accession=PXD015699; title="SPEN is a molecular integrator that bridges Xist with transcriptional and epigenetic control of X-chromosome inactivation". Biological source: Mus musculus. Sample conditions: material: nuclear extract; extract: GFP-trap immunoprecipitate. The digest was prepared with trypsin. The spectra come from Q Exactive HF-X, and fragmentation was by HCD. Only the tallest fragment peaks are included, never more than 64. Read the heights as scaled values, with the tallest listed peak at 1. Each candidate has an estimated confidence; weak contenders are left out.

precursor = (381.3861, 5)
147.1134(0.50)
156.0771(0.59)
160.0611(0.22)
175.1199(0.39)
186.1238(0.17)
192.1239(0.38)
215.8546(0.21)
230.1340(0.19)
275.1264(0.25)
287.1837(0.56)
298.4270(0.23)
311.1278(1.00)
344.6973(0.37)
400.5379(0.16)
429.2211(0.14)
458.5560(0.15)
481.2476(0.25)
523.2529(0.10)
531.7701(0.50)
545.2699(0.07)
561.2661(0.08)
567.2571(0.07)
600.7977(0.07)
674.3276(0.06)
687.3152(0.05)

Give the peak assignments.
[(175.12, "y1 +R"), (287.18, "y4(2+) +KNR"), (344.70, "y5(2+) +D"), (230.13, "y5(3+)"), (481.25, "y8(2+) +SAD"), (531.77, "y9(2+) +T"), (400.54, "y10(3+) +H"), (458.56, "y12(3+) +SS"), (186.12, "b2 +GK"), (429.22, "y7-NH3(2+)"), (523.25, "y9-NH3(2+)")]

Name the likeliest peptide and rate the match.
GKDQTSSHTSADDKNRR
Assignment confidence: 99%
Could also be: n/a

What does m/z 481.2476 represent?
m/z: 481.2476 | Ion: y8(2+) | Description: the last 8 residues (SADDKNRR), charge 2+

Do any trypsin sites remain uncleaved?
n = 3; after K2, K14 and R16.